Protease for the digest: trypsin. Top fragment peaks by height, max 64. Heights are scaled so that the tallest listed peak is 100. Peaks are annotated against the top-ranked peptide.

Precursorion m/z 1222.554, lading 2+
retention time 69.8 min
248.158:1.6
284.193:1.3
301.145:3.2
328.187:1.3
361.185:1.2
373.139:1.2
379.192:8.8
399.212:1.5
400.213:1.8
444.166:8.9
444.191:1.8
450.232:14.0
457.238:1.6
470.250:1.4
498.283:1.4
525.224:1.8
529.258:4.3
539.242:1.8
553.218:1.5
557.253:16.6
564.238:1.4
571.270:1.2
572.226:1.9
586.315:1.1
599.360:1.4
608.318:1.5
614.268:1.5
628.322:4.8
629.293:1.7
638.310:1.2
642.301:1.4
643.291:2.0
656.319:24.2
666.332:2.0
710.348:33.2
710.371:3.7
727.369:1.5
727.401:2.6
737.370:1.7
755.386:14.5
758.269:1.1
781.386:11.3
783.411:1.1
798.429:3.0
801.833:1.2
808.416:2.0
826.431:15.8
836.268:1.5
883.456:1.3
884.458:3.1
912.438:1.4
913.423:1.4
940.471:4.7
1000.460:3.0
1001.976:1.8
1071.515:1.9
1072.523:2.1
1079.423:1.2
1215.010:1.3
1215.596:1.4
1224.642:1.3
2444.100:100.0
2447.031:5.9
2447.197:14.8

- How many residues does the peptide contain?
  Residue count: 24.

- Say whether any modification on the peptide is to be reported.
  No.

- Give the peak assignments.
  {"248.16": "y_2", "379.19": "y_3", "450.23": "y_4", "710.35": "y_6", "781.39": "y_7", "912.44": "y_8", "444.17": "b_5", "557.25": "b_6", "656.32": "b_7", "755.39": "b_8", "826.43": "b_9", "883.46": "b_10", "940.47": "b_11", "1071.52": "b_12", "361.19": "y_3-H2O", "539.24": "b_6-H2O", "638.31": "b_7-H2O", "737.37": "b_8-H2O", "808.42": "b_9-H2O", "529.26": "a_6", "628.32": "a_7", "798.43": "a_9", "328.19": "internal DIV", "1072.52": "b_12 iso1"}

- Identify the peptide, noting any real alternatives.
  AGEADIVVAGGMENMSMAPYAMTK, confident, 99%

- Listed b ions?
  b5, b6, b7, b8, b9, b10, b11 and b12.